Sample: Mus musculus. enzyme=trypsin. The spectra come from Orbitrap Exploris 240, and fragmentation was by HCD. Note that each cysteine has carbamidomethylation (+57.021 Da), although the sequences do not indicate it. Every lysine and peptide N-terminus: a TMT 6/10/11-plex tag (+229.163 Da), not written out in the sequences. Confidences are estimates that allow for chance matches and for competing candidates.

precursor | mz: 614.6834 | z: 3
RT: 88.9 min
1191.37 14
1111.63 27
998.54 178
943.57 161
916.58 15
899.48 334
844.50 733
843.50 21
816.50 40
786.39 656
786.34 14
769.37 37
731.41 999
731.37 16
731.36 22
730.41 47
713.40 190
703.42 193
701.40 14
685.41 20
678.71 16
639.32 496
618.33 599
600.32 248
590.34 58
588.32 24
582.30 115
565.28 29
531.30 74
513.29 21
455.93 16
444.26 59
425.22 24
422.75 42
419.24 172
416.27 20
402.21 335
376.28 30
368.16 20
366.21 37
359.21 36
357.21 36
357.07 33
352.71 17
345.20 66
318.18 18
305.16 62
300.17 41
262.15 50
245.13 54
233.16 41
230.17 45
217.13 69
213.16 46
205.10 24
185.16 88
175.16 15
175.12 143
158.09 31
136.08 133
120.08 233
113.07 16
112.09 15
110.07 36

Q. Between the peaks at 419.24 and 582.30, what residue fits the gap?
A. Peak-to-peak difference 163.06; matches tyrosine (Y), residue mass 163.06.

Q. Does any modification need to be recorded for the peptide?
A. No modifications to list.

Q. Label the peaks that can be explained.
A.
- y1, 175.12
- y3, 419.24
- y4, 582.30
- y5, 639.32
- y6, 786.39
- y7, 899.48
- y8, 998.54
- y9, 1111.63
- b1, 345.20
- b2, 444.26
- b3, 531.30
- b4, 618.33
- b5, 731.41
- b6, 844.50
- b7, 943.57
- y1-NH3, 158.09
- y2-NH3, 305.16
- y3-NH3, 402.21
- y4-NH3, 565.28
- y6-NH3, 769.37
- b3-H2O, 513.29
- b4-H2O, 600.32
- b5-H2O, 713.40
- a2, 416.27
- a4, 590.34
- a5, 703.42
- a6, 816.50
- internal IV-CO, 185.16
- internal FG, 205.10
- internal IV, 213.16
- internal PF-CO, 217.13
- internal PF, 245.13
- internal LFG, 318.18
- internal FGY, 368.16
- imm. R-NH3, 112.09
- imm. F, 120.08
- imm. Y, 136.08
- cleaved tag, 230.17

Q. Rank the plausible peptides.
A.
* DVSSIIVLFGYPFR (confidence 0.99)

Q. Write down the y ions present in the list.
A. y1, y3, y4, y5, y6, y7, y8 and y9.

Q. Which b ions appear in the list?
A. b1, b2, b3, b4, b5, b6 and b7.

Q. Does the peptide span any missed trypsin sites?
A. Zero missed sites.

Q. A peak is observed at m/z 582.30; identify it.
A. Peak m/z 582.30 -> y4: the last 4 residues (YPFR), charge 1+.